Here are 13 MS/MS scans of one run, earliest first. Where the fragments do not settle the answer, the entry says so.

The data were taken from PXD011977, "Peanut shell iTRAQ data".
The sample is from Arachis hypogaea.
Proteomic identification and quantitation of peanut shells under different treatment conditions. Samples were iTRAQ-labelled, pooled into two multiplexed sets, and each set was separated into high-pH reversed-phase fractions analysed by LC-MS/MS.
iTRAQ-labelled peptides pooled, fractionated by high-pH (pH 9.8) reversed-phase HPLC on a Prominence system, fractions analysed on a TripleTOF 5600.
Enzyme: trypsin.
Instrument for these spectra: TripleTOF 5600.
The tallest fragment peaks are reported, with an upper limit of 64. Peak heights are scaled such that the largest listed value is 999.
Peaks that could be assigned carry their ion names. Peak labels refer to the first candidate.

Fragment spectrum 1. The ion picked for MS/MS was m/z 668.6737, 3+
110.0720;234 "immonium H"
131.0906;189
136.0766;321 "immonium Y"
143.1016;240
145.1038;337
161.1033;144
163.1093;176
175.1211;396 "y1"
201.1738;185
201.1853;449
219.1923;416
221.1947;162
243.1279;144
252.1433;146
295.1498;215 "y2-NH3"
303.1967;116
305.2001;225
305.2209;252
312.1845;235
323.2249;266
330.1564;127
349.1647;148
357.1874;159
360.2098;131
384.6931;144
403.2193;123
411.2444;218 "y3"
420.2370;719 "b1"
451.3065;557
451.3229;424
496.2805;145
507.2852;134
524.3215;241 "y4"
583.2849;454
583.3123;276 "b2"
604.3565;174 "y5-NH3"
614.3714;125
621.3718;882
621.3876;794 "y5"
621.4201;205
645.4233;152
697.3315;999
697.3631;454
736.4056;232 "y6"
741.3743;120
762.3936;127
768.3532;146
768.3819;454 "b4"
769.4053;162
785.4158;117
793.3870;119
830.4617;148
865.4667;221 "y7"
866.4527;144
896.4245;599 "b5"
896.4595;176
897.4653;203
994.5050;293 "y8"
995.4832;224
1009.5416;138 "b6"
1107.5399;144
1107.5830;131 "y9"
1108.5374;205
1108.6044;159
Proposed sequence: (itraq8)-DYNAQLEEDPIVHR at M+1 - high

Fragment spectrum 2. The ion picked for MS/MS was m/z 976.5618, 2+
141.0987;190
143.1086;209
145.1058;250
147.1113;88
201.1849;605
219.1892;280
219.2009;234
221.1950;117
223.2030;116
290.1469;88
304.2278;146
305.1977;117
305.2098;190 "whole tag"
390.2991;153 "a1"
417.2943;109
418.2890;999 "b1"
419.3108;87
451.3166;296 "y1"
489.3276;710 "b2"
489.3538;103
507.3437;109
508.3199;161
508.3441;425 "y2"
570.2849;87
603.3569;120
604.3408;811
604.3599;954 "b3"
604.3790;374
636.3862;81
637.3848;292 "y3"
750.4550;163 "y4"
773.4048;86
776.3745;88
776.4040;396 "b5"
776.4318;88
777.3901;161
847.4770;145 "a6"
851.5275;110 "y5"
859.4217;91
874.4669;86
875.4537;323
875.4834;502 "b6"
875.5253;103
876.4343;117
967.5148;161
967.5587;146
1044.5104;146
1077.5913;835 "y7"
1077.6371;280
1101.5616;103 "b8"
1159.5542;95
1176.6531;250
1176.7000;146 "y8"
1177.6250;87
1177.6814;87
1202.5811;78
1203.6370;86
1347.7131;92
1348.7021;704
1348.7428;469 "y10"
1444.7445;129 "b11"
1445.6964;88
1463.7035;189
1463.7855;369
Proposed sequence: (itraq8)-IAN(deam)GDVPETIEGK(itraq8) - fairly high

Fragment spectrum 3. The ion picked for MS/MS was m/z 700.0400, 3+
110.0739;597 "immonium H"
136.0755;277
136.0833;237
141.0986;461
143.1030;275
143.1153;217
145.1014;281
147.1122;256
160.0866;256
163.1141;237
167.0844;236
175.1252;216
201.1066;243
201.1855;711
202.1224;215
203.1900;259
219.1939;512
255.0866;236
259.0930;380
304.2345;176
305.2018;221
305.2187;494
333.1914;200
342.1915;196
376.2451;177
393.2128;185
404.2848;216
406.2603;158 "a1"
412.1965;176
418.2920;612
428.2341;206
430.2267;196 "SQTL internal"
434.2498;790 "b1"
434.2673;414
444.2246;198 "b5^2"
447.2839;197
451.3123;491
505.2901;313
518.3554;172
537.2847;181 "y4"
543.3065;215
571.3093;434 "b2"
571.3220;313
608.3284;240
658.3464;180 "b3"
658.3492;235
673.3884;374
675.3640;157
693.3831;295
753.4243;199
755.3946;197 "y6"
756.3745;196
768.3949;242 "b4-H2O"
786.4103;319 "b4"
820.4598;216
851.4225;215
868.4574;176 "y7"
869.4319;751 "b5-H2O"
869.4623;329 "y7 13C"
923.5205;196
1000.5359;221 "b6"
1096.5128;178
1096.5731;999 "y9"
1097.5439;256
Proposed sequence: (itraq8)-EHSQTLPMLFAQFSR at M+2 - high

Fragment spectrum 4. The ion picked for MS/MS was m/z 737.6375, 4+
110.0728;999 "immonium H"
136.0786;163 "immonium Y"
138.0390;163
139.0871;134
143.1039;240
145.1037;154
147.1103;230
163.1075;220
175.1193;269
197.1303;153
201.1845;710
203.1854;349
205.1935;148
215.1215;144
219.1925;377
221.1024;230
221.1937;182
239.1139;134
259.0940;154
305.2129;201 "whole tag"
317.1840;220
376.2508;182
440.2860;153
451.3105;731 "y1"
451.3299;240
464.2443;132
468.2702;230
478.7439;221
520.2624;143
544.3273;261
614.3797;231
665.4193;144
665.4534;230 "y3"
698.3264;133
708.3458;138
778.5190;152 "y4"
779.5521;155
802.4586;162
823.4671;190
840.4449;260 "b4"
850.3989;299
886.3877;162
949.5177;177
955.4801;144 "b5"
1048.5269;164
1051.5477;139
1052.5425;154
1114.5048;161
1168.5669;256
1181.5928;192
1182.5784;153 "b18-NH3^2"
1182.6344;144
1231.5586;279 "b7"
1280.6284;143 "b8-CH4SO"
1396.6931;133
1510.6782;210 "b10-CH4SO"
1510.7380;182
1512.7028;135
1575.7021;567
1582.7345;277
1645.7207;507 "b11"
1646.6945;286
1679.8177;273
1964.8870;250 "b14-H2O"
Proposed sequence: (itraq8)-RYTDDM(ox)ELDDAVHTAILTLK(itraq8) at M+3 - low

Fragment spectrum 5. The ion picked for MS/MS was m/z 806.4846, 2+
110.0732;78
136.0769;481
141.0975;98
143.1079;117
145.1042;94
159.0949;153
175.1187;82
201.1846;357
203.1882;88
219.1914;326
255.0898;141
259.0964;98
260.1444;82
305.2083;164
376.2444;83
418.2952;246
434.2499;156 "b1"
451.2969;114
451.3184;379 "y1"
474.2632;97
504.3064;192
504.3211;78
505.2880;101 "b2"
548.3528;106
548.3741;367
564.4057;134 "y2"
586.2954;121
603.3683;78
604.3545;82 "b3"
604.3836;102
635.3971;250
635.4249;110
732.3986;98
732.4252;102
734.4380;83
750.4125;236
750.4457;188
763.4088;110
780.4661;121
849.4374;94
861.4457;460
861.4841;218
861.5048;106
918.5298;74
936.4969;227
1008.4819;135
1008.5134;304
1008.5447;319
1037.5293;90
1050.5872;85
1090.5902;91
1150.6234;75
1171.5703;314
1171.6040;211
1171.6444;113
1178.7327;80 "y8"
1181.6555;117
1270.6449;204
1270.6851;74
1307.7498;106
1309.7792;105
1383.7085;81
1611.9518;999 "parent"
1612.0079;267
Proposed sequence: (itraq8)-EAVLEAMLK(itraq8) - low

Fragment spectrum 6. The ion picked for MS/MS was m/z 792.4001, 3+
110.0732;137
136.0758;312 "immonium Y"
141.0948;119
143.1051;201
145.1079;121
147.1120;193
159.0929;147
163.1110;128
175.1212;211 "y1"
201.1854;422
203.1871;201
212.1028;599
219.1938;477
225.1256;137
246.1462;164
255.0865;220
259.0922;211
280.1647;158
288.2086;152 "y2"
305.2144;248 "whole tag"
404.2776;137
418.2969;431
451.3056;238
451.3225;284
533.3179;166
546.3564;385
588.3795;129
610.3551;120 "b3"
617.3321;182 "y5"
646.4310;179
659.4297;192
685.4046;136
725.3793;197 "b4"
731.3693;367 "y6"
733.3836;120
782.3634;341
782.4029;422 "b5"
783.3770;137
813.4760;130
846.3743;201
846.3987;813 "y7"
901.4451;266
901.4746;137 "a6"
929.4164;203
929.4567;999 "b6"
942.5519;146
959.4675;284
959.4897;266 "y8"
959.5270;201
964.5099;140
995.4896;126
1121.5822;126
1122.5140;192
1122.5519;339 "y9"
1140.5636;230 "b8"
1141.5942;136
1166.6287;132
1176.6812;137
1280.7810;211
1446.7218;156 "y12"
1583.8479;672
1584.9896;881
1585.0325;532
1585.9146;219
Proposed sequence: (itraq8)-SFADGFPNIYIN(deam)NAEELR - high

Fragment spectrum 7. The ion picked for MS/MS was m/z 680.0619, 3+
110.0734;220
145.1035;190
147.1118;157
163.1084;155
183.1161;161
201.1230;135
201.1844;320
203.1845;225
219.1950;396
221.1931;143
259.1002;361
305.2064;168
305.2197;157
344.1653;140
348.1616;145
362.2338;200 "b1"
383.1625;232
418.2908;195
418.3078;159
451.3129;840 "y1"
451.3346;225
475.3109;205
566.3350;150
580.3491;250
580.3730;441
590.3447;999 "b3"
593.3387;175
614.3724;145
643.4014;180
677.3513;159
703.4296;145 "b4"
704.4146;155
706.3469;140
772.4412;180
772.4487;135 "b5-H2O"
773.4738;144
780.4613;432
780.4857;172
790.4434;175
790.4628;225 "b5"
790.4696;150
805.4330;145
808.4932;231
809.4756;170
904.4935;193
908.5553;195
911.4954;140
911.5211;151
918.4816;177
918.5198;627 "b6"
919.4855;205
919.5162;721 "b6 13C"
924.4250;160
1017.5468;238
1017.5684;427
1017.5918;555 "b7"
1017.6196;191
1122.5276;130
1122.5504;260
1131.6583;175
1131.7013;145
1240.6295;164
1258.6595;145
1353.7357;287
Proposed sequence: (itraq8)-GLDLSQVLVEVEK(itraq8) at M+1 - low

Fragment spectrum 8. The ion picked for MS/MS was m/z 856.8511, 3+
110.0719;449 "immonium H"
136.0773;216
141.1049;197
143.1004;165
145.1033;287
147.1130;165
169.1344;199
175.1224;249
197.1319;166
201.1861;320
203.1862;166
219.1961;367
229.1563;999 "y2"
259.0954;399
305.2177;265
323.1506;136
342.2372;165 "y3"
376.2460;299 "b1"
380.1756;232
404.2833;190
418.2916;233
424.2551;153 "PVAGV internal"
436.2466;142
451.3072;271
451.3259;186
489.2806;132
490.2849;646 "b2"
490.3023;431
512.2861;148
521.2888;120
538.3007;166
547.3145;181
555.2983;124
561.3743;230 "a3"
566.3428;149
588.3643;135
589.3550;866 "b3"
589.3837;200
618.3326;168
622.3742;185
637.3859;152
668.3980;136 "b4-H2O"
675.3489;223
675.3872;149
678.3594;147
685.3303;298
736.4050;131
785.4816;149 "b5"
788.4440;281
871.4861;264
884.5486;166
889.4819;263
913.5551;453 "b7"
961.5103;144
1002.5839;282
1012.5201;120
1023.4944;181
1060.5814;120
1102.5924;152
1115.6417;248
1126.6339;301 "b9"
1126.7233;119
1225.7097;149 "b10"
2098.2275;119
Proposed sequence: (itraq8)-ANVPVAGVNVPVVGGHAGITILPL - medium

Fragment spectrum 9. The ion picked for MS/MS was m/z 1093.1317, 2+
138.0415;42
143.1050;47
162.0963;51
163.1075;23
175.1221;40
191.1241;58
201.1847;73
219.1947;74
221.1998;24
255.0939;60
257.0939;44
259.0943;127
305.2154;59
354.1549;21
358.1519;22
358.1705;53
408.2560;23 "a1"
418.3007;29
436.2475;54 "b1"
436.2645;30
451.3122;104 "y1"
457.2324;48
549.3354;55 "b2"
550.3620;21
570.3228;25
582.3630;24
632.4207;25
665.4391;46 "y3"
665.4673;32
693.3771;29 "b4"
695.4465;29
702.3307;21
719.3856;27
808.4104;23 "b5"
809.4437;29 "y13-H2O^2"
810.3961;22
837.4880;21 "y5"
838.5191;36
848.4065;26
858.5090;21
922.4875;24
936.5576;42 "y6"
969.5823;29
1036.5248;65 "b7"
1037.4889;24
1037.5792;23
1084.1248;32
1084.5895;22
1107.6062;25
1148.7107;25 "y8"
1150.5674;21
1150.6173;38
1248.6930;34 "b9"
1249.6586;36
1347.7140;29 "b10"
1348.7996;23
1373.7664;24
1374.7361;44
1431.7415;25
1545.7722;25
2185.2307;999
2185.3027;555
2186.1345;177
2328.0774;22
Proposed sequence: (itraq8)-MLGSDIDLVVGDITK(itraq8) at M+1 - fairly high

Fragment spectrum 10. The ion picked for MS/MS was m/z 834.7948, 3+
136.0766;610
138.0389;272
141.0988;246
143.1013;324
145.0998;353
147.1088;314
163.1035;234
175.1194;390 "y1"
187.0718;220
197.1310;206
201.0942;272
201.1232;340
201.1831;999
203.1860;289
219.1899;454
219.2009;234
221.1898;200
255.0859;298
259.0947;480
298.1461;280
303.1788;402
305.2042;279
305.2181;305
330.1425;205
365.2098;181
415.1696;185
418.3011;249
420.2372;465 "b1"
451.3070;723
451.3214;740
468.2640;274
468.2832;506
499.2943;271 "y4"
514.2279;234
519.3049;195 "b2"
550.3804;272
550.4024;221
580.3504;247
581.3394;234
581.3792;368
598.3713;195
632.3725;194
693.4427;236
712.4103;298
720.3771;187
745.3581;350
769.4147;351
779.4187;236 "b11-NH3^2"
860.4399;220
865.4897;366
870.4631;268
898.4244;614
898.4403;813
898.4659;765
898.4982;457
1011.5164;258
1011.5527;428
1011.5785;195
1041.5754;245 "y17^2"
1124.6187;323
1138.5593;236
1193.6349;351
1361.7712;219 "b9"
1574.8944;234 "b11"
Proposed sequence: (itraq8)-DVLLRDPTFVNLWENLPR at M+1 - low; alternatively (itraq8)-DVVVWGAMVAGFVHNRRQR at M+1 - very low
More than one peptide fits the precursor and some of the fragments.

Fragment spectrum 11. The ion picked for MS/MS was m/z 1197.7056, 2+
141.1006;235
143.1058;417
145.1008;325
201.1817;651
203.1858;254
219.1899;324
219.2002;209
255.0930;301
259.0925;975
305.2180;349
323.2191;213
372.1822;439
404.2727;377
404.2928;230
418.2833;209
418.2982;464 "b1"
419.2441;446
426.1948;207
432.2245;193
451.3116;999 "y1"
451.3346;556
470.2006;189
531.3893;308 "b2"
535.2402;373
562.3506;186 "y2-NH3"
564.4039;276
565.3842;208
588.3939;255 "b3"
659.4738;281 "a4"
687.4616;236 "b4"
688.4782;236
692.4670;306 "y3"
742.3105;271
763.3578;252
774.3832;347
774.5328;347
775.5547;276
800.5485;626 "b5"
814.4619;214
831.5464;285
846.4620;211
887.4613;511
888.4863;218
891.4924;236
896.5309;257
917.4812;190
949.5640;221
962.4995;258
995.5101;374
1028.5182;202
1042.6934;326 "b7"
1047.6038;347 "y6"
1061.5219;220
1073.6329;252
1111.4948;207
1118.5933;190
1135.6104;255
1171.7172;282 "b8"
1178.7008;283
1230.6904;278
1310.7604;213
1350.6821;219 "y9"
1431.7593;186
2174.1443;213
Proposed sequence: (itraq8)-LLGVILEESSPEELQK(itraq8) at M+2 - high

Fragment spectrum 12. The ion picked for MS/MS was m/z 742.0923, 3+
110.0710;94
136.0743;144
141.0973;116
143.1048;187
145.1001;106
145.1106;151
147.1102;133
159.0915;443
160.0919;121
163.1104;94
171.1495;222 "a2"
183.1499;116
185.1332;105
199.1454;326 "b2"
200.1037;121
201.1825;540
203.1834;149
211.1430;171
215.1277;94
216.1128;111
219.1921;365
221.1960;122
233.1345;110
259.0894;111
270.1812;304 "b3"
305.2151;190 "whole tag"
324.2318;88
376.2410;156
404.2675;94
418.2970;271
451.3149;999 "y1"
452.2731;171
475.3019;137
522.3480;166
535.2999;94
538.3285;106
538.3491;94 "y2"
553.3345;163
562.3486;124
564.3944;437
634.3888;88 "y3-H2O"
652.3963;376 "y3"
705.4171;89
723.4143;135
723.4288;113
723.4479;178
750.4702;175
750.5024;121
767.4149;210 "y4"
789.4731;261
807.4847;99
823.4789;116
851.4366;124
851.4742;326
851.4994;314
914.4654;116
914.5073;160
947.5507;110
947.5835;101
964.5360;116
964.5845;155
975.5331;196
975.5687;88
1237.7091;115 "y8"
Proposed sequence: VVALLDAASFPILFDNSK(itraq8) - fairly high

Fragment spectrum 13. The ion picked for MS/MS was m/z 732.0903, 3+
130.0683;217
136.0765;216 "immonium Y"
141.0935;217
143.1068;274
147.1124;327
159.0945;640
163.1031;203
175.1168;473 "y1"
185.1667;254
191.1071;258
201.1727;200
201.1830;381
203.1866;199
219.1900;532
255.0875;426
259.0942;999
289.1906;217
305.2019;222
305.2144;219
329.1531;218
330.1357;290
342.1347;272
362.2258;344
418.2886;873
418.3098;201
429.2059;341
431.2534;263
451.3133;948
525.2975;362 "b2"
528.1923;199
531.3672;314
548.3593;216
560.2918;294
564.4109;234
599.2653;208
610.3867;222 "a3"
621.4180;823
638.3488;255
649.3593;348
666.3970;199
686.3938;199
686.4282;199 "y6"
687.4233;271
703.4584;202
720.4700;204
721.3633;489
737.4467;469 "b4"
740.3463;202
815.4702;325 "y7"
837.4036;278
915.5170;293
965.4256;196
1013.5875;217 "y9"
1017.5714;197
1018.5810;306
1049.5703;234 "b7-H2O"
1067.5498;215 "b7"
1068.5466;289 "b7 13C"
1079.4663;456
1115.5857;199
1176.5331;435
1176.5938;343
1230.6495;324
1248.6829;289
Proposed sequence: (itraq8)-GYLVNDTLVVEAEVLVR at M+1 - medium; alternatively (itraq8)-GYLVN(deam)DTLVVEAEVLVR - very low
The 1 Da shift has two readings: isotope or deamidation.